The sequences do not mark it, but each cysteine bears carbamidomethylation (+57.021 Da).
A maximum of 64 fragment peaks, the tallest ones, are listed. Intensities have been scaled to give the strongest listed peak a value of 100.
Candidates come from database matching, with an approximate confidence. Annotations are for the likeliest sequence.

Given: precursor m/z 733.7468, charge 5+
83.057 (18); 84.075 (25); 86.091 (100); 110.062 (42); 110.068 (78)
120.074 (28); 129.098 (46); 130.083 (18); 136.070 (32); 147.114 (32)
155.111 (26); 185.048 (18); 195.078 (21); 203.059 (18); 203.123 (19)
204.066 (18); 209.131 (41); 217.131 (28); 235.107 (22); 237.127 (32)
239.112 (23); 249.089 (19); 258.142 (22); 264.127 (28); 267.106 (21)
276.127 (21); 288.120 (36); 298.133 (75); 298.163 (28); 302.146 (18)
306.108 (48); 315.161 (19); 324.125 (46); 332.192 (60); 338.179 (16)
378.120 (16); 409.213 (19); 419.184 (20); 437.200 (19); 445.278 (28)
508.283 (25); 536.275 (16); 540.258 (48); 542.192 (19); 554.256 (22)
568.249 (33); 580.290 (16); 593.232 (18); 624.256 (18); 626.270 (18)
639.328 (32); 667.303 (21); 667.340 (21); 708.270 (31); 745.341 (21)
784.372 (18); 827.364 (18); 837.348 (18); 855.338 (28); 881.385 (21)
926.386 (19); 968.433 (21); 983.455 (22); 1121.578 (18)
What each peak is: {"y1 +K": 147.114, "y3 +GQ": 332.192, "y4 +I": 445.278, "y2-NH3": 258.142, "y3-NH3": 315.161, "y15-NH3^2+": 784.372}
Best hit: DSLVMLGEHVTTDAGTGCVHTAPGHGEDDFIIGQK
Match confidence: low

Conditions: The sample was taken from Bacillus subtilis. The proteins had been digested by trypsin. These spectra were measured on TripleTOF 5600.